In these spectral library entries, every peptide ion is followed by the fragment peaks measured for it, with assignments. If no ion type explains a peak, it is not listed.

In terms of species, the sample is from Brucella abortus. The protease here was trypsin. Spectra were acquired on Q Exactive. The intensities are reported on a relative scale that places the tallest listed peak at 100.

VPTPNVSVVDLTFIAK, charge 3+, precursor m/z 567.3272
120.081:30[imm F] 129.103:26[y_1-H2O]
130.087:6[y_1-NH3] 147.113:22[y_1]
197.129:17[b_2] 200.139:7[y_2-H2O]
201.124:24[y_2-NH3] 212.103:15[int. PN]
215.103:17[int. VD] 218.150:36[y_2]
221.131:5[int. TF-CO] 229.118:5[int. DL]
233.166:8[int. FI-CO] 249.124:19[int. TF]
261.160:6[int. FI] 311.173:30[int. PNV]
312.157:23[int. DLT-H2O] 330.166:21[int. DLT]
331.234:26[y_3] 344.197:8[int. LTF-H2O]
362.208:14[int. LTF] 398.205:5[int. PNVS]
410.203:5[int. PTPN] 477.234:10[int. DLTF]
478.304:31[y_4] 497.273:6[int. PNVSV]
509.273:58[b_5] 579.354:50[y_5]
580.349:22[a_6] 590.327:10[b_6-H2O]
608.341:24[b_6] 677.364:75[b_7-H2O]
692.437:42[y_6] 695.367:31[b_7]
776.431:29[b_8-H2O] 794.442:46[b_8]
807.461:100[y_7] 906.533:37[y_8]
1008.542:21[b_10]
Conf.: 0.98

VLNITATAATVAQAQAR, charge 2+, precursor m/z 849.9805
175.119:11[y_1] 185.166:10[a_2]
213.160:25[b_2] 327.203:65[b_3]
445.250:9[y_4] 573.305:10[y_5]
644.347:28[y_6] 743.417:10[y_7]
844.466:48[y_8] 915.504:76[y_9]
986.545:60[y_10] 1087.582:82[y_11]
1158.632:74[y_12] 1259.674:100[y_13]
1372.740:13[y_14]
Conf.: 0.99

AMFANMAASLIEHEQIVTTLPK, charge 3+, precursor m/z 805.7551
120.081:67[imm F] 129.103:7[y_1-H2O]
147.110:14[y_1] 175.092:56[a_2]
186.088:4[int. AN] 191.118:12[int. FA-CO]
201.124:7[int. SL] 203.085:49[b_2]
219.114:13[int. FA] 226.156:15[y_2-H2O]
244.166:100[y_2] 246.092:11[int. NM]
317.128:11[int. ANM] 333.156:22[int. FAN]
350.155:36[b_3] 357.251:12[y_3]
388.164:7[int. ANMA] 518.204:12[b_5-NH3]
535.236:4[b_5] 559.346:12[y_5]
658.417:8[y_6] 839.969:24[y_15++]
875.493:31[y_16++] 899.555:8[y_8]
941.012:8[y_17++] 998.032:17[y_18++]
1028.596:12[y_9] 1033.551:24[y_19++]
1107.087:11[y_20++] 1165.659:18[y_10]
1294.708:19[y_11] 1407.779:11[y_12]
1607.903:7[y_14]
Conf.: 0.99

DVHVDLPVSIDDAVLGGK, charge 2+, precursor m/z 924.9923
129.103:7[y_1-H2O] 204.134:6[y_2]
209.140:4[int. VH-CO] 237.135:13[int. VH]
261.157:20[y_3] 334.152:17[b_3-H2O]
352.162:100[b_3] 374.239:21[y_4]
451.232:21[b_4] 465.247:7[int. HVDL]
473.309:5[y_5] 544.345:5[y_6]
566.259:53[b_5] 651.347:15[a_6]
659.376:6[y_7] 679.344:38[b_6]
738.386:7[b_14++] 774.403:4[y_8]
817.943:18[y_16++] 875.456:6[b_8]
962.500:5[b_9] 974.516:8[y_10]
1170.642:82[y_12] 1283.715:15[y_13]
1398.753:35[y_14] 1497.822:12[y_15]
Conf.: 0.99

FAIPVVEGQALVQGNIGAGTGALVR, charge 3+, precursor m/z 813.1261
120.082:9[imm F] 169.134:5[int. PV-CO]
175.119:11[y_1] 191.118:9[a_2]
197.128:14[int. PV] 219.113:30[b_2]
274.188:3[y_2] 296.197:3[int. PVV]
300.130:3[int. QGN] 332.195:4[b_3]
425.242:11[int. PVVE] 515.330:8[y_5]
598.334:7[y_13-H2O++] 616.371:3[y_6]
627.381:4[b_6] 673.401:25[y_7]
744.436:14[y_8] 801.458:100[y_9]
914.539:10[y_10] 941.502:3[b_9]
1012.546:16[b_10] 1028.588:9[y_11]
1068.595:4[y_12-NH3] 1085.621:24[y_12]
1196.638:8[y_13-NH3] 1213.675:17[y_13]
1312.735:5[y_14]
Conf.: 0.99

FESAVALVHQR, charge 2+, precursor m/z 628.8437
120.081:74[imm F] 143.118:8[int. AV-CO]
171.114:8[int. AV] 175.119:20[y_1]
249.124:57[a_2] 258.146:6[int. SAV]
277.119:40[b_2] 288.120:6[int. ESA]
303.178:15[y_2] 329.181:4[int. SAVA]
346.141:8[b_3-H2O] 364.151:18[b_3]
387.192:4[int. ESAV] 417.177:18[b_4-H2O]
435.185:5[b_4] 440.239:34[y_3]
490.787:7[y_9++] 539.309:31[y_4]
652.395:36[y_5] 706.398:6[y_6-NH3]
723.429:100[y_6] 822.499:48[y_7]
893.537:26[y_8] 963.546:5[y_9-NH3]
980.569:82[y_9]
Conf.: 0.99